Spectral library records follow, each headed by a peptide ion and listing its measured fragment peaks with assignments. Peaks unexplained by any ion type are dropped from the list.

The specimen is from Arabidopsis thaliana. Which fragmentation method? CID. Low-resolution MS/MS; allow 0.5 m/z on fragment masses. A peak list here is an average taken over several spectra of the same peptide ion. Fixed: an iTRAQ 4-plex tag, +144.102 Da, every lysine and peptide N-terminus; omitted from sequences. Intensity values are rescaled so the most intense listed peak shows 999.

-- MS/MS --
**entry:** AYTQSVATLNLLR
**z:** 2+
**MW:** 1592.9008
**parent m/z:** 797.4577
m/e,norm. int.,label
480.26,100,b3
497.32,58,y4-H2O
515.32,232,y4
608.33,443,b4
677.37,315,b5-H2O
729.49,446,y6
730.52,134,y6 isotope
777.45,211,b6-NH3
865.50,313,b7
899.56,452,y8
948.49,123,b8-H2O
986.59,999,y9
987.59,440,y9 isotope
1062.55,51,b9-NH3
1114.65,502,y10
1115.64,252,y10 isotope
1215.69,467,y11
1216.69,270,y11 isotope
1306.66,100,b11
1307.66,40,b11 isotope
1378.71,310,y12
1379.74,240,y12 isotope
Reliability: 99%

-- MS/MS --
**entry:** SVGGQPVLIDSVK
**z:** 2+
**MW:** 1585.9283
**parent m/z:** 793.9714
m/e,norm. int.,label
291.29,101,y1
445.33,74,b4
477.37,306,y3
478.36,49,y3 isotope
573.37,758,b5
592.41,170,y4
593.43,42,y4 isotope
705.52,138,y5
706.52,48,y5 isotope
769.56,158,b7
770.55,65,b7 isotope
818.59,146,y6
819.56,55,y6 isotope
882.60,152,b8
883.59,53,b8 isotope
995.65,130,b9
1014.66,999,y8
1015.70,434,y8 isotope
1125.70,39,y9-NH3
1199.74,53,y10
1200.72,33,y10 isotope
1256.77,101,y11
1257.78,59,y11 isotope
1278.75,59,b12-H2O
1296.74,41,b12
1355.79,59,y12
1356.87,30,y12 isotope
Reliability: 99%